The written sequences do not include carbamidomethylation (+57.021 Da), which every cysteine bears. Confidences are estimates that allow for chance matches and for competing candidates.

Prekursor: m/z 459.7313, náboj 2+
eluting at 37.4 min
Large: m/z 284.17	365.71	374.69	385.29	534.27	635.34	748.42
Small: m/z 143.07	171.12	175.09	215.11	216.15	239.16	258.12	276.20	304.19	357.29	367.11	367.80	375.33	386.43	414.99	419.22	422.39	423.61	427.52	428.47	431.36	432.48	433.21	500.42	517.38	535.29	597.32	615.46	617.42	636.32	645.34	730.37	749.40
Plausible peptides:
1. GLITDDER (confidence 0.99)
Elemental formula: C37H63N11O16
Precursor mass error: +2.9 ppm
Intensity explained: 88%
Observed mass: 917.448 Da
Order taken from the database: G1-L2, E7-R8
Fragment assignments:
143.07 → a2
171.12 → b2
284.17 → b3
304.19 → y2
365.71 → y6-H2O^2
374.69 → y6^2
385.29 → b4
386.43 → b4 iso1
419.22 → y3
422.39 → y7-H2O^2
534.27 → y4
535.29 → y4 iso1
597.32 → b6-H2O
615.46 → b6
635.34 → y5
636.32 → y5 iso1
730.37 → y6-H2O
748.42 → y6
749.40 → y6 iso1

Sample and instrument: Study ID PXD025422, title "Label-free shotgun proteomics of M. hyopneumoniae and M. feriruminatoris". Species listed for the study: Mesomycoplasma hyopneumoniae 232 and Mycoplasma feriruminatoris. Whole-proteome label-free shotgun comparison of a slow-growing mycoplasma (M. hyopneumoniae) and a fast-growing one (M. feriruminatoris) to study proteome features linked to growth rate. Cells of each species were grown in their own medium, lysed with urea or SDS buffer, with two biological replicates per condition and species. Washed cell pellets lysed in urea or SDS (FASP) buffer, reduced, alkylated, digested with Lys-C then trypsin, C18 desalted; nanoLC C18 120 min gradient on LTQ-Orbitrap Velos Pro, positive DDA top-20 CID. Conditions of this sample: strain: 232; material: cells; medium: Hayflick medium without glucose with 0.5% sodium pyruvate; time: 48 h growth. Cleaved with trypsin. The instrument was LTQ Orbitrap Velos, and the fragmentation method was CID. Fragments were measured at unit resolution, so match them within 0.5 m/z.